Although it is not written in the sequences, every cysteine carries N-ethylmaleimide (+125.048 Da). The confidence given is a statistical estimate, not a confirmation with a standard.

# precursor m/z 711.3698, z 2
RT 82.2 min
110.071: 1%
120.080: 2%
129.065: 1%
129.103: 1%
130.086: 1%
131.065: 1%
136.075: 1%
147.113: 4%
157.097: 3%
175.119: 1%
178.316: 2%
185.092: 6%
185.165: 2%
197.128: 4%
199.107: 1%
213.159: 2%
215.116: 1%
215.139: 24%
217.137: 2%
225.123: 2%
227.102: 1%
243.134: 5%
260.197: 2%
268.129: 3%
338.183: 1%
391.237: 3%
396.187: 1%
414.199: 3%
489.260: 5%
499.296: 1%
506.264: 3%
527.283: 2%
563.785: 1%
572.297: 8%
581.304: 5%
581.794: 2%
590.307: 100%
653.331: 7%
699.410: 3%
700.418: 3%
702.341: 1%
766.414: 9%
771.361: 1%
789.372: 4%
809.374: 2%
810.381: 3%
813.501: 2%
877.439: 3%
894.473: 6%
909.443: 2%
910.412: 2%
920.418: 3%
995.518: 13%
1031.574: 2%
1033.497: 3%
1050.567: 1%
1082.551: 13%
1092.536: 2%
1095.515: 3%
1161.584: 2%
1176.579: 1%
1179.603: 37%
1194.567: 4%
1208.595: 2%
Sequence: EIPSTQLFDMIK
Confidence: 99%
Runners-up: none close
PTMs: none
Elemental formula: C64H104N14O20S
Theoretical neutral mass: 1420.7272 Da
Precursor error: -1.5 ppm
Matched intensity: 75%
Backbone bonds with an ion: 10 of 11
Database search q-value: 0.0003
Measured neutral mass: 1420.725 Da
Residues the ladder does not order: E1-I2
Fragment annotation: 120.080 = F immonium | 129.103 = y(1)-H2O | 130.086 = y(1)-NH3 | 147.113 = y(1) | 157.097 = internal PS-CO | 185.092 = internal PS | 215.139 = a(2) | 225.123 = b(2)-H2O | 243.134 = b(2) | 260.197 = y(2) | 391.237 = y(3) | 414.199 = internal PSTQ | 489.260 = y(8)-H2O++ | 506.264 = y(4) | 527.283 = internal PSTQL | 581.304 = y(10)-H2O++ | 581.794 = y(10)-NH3++ | 590.307 = y(10)++ | 653.331 = y(5) | 766.414 = y(6) | 877.439 = y(7)-NH3 | 894.473 = y(7) | 995.518 = y(8) | 1082.551 = y(9) | 1161.584 = y(10)-H2O | 1179.603 = y(10)

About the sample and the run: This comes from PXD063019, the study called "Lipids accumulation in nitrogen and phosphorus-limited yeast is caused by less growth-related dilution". The study's record names Yarrowia lipolytica and Rhodotorula toruloides. Sample details: strain: IFO0880; material: cells; method: label-free data-dependent acquisition, Orbitrap Fusion Lumos. The enzyme used for digestion was trypsin. Fragmentation was done with HCD.